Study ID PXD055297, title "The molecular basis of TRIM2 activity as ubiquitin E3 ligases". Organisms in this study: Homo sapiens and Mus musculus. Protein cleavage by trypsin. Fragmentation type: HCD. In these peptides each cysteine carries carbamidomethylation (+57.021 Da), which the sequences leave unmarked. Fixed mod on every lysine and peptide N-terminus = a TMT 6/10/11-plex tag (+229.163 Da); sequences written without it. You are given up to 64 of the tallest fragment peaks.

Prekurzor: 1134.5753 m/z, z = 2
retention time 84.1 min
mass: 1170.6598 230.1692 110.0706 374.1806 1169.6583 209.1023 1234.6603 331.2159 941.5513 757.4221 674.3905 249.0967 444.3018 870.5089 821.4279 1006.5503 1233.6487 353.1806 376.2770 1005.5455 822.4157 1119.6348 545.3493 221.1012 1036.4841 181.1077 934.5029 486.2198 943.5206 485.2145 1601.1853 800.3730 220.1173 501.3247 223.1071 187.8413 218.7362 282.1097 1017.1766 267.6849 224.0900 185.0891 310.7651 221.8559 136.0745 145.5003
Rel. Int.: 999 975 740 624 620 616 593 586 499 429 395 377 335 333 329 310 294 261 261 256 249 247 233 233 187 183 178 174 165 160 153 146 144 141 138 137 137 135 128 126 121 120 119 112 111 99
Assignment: TLTEM[Oxidation]LALDPSVSYQHAF
Estimated probability: 99%
Share of listed intensity explained: 53%
Cleavages seen: 9 of 17
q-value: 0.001
From protein: Nucleolar complex protein 2 homolog (Noc2l, Q9WV70)
Protein positions: 362-379
Organism: Mus musculus
Neutral mass: 2267.136 Da
Residues whose order the peaks leave open: L8-D9, P10-Q15, H16-F18
Peak annotations: {"230.1692": "cleaved tag", "110.0706": "imm. H", "374.1806": "y3", "1169.6583": "b9-CH4SO", "331.2159": "b1", "941.5513": "b7-CH4SO", "757.4221": "b5-CH4SO", "674.3905": "b4", "444.3018": "b2", "870.5089": "b6-CH4SO", "821.4279": "b5", "1006.5503": "b7+i", "1233.6487": "b9", "1005.5455": "b7", "545.3493": "b3", "934.5029": "b6", "485.2145": "y4-NH3", "136.0745": "imm. Y"}